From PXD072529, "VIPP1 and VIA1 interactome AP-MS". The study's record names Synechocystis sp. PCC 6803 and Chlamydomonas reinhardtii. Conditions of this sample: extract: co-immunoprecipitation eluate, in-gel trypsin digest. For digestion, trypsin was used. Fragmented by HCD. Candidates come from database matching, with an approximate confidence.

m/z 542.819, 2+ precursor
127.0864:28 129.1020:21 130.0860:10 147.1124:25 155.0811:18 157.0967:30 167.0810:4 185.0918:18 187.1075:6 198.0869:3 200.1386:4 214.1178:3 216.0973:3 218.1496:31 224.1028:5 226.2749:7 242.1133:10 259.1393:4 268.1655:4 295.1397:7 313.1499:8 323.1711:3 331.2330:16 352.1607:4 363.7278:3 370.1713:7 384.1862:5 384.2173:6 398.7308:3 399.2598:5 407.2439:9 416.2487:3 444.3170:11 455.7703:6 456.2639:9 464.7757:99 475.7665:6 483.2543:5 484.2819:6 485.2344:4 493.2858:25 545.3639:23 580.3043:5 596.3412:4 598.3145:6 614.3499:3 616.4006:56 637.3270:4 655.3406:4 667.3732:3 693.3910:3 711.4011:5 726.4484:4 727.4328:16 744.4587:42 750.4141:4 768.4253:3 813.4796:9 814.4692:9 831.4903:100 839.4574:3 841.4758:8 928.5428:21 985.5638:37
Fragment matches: 831.49: y8, 464.78: y9²⁺, 616.40: y6, 744.46: y7, 985.56: y10, 218.15: y2, 157.10: b2, 127.09: int(GP-CO), 493.29: y10²⁺, 147.11: y1, 545.36: y5, 129.10: a2, 928.54: y9, 185.09: int(PS), 155.08: int(GP), 331.23: y3, 727.43: y7-NH3, 444.32: y4, 242.11: int(GPS), 130.09: y1-NH3, 814.47: y8-NH3, 813.48: y8-H2O, 456.26: y9-NH3²⁺, 407.24: y8-H2O²⁺, 313.15: int(PSQ), 370.17: int(GPSQ), 295.14: int(PSQ-H2O), 484.28: y10-H2O²⁺, 455.77: y9-H2O²⁺, 598.31: int(PSQATL), 224.10: int(GPS-H2O), 399.26: int(ATLL), 384.19: int(PSQA), 726.45: y7-H2O, 167.08: int(PS-H2O), 485.23: int(PSQAT), 200.14: y2-H2O, 323.17: b4-H2O, 216.10: int(SQ), 416.25: y8²⁺, 363.73: y7-H2O²⁺, 198.09: int(SQ-H2O)
First choice: VGPSQATLLAK, 99%
Matched intensity: 89%; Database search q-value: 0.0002; From protein: 60S acidic ribosomal protein P0 (CHLRE_12g520500v5, A8J5Z0); Protein's organism: Chlamydomonas reinhardtii; Order not shown by the fragments: none